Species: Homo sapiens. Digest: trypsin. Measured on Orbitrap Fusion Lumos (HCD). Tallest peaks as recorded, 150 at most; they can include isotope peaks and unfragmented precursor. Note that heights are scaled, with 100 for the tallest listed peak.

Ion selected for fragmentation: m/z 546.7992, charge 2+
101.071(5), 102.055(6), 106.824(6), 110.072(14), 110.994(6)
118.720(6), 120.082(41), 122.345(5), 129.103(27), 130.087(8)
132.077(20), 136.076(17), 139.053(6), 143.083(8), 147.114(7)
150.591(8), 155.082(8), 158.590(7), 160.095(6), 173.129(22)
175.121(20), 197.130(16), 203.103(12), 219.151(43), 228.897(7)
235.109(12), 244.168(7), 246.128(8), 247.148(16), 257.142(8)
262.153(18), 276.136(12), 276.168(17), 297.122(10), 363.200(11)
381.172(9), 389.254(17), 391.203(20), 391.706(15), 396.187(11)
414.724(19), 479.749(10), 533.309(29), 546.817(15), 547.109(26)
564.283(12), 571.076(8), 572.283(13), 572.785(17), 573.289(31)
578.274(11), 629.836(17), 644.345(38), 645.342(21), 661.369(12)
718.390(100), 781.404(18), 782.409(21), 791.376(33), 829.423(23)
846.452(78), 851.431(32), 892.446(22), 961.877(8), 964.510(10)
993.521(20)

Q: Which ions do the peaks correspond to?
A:
101.071: immonium Q
120.082: immonium F
175.121: y1
219.151: a2
247.148: b2
276.136: internal FQ
276.168: y2
363.200: y3
414.724: y8-H2O++
533.309: y5
644.345: y6-NH3
645.342: y6-NH3 iso1
661.369: y6
718.390: y7
829.423: y8-NH3
846.452: y8
993.521: y9

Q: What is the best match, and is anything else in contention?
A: VFQGQGLSTR
Confidence: 99%

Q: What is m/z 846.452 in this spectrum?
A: m/z 846.452 is y8: the last 8 residues (QGQGLSTR), charge 1+.